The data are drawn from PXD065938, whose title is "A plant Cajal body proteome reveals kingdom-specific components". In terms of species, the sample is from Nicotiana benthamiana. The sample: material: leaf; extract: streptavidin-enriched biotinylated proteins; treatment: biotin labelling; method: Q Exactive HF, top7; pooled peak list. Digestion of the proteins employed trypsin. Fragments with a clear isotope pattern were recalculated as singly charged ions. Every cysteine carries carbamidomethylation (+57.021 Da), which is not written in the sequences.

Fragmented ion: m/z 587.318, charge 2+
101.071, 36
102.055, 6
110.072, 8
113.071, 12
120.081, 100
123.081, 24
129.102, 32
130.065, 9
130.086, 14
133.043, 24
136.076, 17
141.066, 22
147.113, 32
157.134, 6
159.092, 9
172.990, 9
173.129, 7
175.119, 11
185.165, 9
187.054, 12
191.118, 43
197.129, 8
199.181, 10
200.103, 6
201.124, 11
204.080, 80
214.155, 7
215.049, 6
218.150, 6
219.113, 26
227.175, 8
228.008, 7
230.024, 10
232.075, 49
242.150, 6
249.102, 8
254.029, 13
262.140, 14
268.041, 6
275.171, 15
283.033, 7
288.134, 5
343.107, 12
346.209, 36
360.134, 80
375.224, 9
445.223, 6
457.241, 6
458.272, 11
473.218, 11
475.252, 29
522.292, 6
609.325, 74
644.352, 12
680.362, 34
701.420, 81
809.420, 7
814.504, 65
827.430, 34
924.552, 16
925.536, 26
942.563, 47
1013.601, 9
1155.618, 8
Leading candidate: CAQILLEAGAK (confidence 99%)
Explained intensity: 56% | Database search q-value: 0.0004 | Neutral mass: 1172.621 Da | Residues whose order the peaks leave open: none
Peak identities:
m/z 701.42: y7
m/z 204.08: a2
m/z 360.13: b3
m/z 814.50: y8
m/z 232.08: b2
m/z 942.56: y9
m/z 101.07: imm(Q)
m/z 346.21: y4
m/z 129.10: y1-H2O
m/z 147.11: y1
m/z 475.25: y5
m/z 925.54: y9-NH3
m/z 133.04: a1
m/z 924.55: y9-H2O
m/z 275.17: y3
m/z 130.09: y1-NH3
m/z 343.11: b3-NH3
m/z 201.12: y2-NH3
m/z 473.22: b4
m/z 199.18: int. IL-CO
m/z 1013.60: y10
m/z 227.18: int. IL
m/z 214.16: int. QI-CO
m/z 102.06: imm(E)
m/z 200.10: int. AQ
m/z 445.22: a4
m/z 242.15: int. QI
m/z 457.24: y5-H2O
m/z 218.15: y2